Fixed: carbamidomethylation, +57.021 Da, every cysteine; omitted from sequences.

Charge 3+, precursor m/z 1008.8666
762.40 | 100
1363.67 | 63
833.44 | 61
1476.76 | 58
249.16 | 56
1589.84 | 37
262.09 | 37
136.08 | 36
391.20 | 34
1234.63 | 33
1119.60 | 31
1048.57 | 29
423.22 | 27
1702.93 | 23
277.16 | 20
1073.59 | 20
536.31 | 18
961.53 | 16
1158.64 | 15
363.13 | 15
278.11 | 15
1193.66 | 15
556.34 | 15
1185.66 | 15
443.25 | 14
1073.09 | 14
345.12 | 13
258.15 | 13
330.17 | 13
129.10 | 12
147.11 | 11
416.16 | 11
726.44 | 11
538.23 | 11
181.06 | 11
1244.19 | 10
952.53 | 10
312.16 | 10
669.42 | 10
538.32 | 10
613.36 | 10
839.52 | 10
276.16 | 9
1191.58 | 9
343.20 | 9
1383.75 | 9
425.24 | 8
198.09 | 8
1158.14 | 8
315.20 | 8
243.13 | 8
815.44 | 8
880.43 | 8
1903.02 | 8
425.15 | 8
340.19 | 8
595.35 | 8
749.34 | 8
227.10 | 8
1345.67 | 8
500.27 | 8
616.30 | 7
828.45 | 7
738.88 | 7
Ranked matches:
1. LYNM[+15.9949]TAGIIESLLLIEDASKAPELFEK 0.50
2. LYNM[+15.9949]TAGIIESLLLLEDASKAPELFEK 0.50
Mass alone cannot separate the I and L versions.
Explained peaks (top candidate):
147.11	y1
276.16	y2
423.22	y3
536.31	y4
762.40	y6
833.44	y7
961.53	y8
1048.57	y9
1119.60	y10
1234.63	y11
1363.67	y12
1476.76	y13
738.88	y13^2
1589.84	y14
1702.93	y15
1073.09	y19^2
1158.14	y21^2
1193.66	y22^2
1244.19	y23^2
277.16	b2
391.20	b3
538.23	b4
880.43	b8
129.10	y1-H2O
258.15	y2-H2O
815.44	y7-H2O
1345.67	y12-H2O
1191.58	b11-H2O
249.16	a2
227.10	internal-PE
243.13	internal-IE
262.09	internal-NM[+15.9949]
278.11	internal-YN
312.16	internal-IES-H2O
330.17	internal-IES
340.19	internal-PEL
343.20	internal-TAGI
345.12	internal-NM[+15.9949]T-H2O
363.13	internal-NM[+15.9949]T
425.15	internal-YNM[+15.9949]
443.25	internal-IIES
616.30	internal-PELFE
136.08	immonium Y
1073.59	y19^2+i
1158.64	y21^2+i

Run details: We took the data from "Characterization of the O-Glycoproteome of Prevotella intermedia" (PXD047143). Biological source: Prevotella intermedia ATCC 25611 = DSM 20706. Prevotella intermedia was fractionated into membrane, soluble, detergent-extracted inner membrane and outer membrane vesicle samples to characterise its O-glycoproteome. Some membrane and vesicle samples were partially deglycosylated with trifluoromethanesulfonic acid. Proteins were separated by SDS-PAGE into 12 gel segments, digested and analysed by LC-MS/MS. The sample: strain: ATCC 25611. Digested with trypsin. Mass spectrometer used: Orbitrap Fusion Lumos.